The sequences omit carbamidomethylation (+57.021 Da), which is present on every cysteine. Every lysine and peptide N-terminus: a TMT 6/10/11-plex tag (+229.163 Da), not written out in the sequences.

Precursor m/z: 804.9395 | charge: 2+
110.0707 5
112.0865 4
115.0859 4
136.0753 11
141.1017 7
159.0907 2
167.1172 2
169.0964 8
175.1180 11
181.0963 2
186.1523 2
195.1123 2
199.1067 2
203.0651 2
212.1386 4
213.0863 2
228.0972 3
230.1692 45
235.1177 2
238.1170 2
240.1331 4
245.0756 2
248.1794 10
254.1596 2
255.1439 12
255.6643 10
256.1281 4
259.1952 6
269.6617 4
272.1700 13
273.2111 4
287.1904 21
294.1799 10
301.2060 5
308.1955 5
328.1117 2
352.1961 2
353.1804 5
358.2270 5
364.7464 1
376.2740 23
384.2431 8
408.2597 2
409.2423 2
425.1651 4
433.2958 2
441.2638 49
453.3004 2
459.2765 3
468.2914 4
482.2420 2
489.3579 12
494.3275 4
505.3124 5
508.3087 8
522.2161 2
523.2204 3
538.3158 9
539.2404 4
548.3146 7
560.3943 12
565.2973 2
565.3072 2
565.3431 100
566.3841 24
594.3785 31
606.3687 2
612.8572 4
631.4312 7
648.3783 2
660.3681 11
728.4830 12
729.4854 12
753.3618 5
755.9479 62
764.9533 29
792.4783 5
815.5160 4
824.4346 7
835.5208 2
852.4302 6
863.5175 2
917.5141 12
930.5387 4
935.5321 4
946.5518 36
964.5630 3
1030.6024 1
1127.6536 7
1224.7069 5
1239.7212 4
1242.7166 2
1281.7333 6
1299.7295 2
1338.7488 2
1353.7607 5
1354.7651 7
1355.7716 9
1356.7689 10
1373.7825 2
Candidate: GPPLPTAT(ph)PPVPR [99%]
Monoisotopic mass: 1607.8639 Da; Share of listed intensity explained: 53%; Bonds covered: 9 of 12; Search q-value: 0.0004; Order taken from the database: P3-L4, P5-T6, P10-V11
Ions assigned: 175.1180 [y1+], 272.1700 [y2+], 468.2914 [y4+], 565.3431 [y5+], 287.1904 [b1+], 384.2431 [b2+], 594.3785 [b4+], 792.4783 [b6+], 863.5175 [b7+], 254.1596 [y2-H2O+], 255.1439 [y2-NH3+], 548.3146 [y5-NH3+], 648.3783 [y6-H3PO4+], 917.5141 [y9-H3PO4+], 1030.6024 [y10-H3PO4+], 1127.6536 [y11-H3PO4+], 1224.7069 [y12-H3PO4+], 612.8572 [y12-H3PO4++], 946.5518 [b8-H3PO4+], 1239.7212 [b11-H3PO4+], 259.1952 [a1+], 453.3004 [a3+], 566.3841 [a4+], 835.5208 [a7+], 755.9479 [parent-H3PO4++], 167.1172 [internal PP-CO], 181.0963 [internal PT-H2O], 195.1123 [internal PP], 199.1067 [internal PT], 294.1799 [internal PPV], 308.1955 [internal PPL], 409.2423 [internal PLPT], 112.0865 [Imm-R-NH3], 230.1692 [whole tag]

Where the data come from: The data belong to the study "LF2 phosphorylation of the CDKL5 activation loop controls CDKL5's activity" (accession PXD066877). This one is from Chlamydomonas reinhardtii. Sample conditions: method: TMT 6-plex, Q Exactive Plus. Protease: trypsin. The experiment used HCD for fragmentation.